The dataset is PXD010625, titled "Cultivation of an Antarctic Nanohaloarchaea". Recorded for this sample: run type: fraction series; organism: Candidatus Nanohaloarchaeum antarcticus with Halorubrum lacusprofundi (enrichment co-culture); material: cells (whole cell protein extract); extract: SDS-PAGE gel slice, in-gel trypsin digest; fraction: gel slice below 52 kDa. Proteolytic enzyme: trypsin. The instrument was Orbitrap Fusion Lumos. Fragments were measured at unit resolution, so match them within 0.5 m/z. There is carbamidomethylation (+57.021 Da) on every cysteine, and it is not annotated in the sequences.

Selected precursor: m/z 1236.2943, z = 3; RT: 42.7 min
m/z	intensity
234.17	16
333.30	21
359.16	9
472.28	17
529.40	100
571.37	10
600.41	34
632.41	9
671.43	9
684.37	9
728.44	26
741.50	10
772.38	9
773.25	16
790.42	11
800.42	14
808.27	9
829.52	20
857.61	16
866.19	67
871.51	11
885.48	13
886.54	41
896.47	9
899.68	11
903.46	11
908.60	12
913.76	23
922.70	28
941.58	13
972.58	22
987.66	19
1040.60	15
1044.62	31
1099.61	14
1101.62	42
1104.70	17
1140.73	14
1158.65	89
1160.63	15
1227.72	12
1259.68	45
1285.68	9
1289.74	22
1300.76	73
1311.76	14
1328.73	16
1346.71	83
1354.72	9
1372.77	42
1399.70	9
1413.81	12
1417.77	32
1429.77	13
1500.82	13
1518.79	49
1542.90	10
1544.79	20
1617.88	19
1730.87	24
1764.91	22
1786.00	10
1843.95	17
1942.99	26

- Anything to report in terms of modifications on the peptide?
  None to report.

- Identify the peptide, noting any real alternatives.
  1) ATEMAQGTIKEVLGDADLVFVTAGMGGGTGTGAAPVVSK, 99%

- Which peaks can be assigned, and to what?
  y2 234.17
y3 333.30
y5 529.40
y6 600.41
y7 671.43
y8 728.44
y9 829.52
y10 886.54
y11 987.66
y12 1044.62
y13 1101.62
y14 1158.65
y15 1289.74
y16 1346.71
y17 1417.77
y18 1518.79
y19 1617.88
y20 1764.91
b6 632.41
b8 790.42
b9 903.46
b11 1160.63
b12 1259.68
b13 1372.77
b14 1429.77
b15 1544.79
b17 1730.87
b17^2 866.19
b18 1843.95
b18^2 922.70
b19 1942.99
y14-H2O 1140.73
y16-H2O 1328.73
y17-H2O 1399.70
y19-H2O^2 800.42
b8-H2O 772.38
b9-H2O 885.48
b13-H2O 1354.72
b15^2 or b8-NH3 773.25
y18-H2O or y32-H2O^2 1500.82

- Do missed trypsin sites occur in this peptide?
  Total missed: 1 (after K10).

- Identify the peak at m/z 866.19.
  m/z 866.19 = b17^2; the first 17 residues (ATEMAQGTIKEVLGDAD), charge 2+.

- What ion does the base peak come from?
  m/z: 529.40 | Ion: y5 | Description: the last 5 residues (PVVSK), charge 1+